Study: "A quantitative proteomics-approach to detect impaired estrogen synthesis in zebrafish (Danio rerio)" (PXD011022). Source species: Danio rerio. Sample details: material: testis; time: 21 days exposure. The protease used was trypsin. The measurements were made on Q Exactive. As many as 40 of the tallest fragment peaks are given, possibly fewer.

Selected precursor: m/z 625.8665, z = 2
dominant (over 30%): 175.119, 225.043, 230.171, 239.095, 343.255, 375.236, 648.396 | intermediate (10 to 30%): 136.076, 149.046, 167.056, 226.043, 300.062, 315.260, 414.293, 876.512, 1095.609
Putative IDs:
1. (+229.16)-LAAYLDTVR (0.60)
2. (+229.16)-LAAYIDTVR (0.40)
Neutral mass: 1249.718 Da
Labelled peaks for the leading candidate: y1 = 175.119, y3 = 375.236, b1 = 343.255, b2 = 414.293, b4 = 648.396, b6 = 876.512, a1 = 315.260, imm Y = 136.076, intact tag = 230.171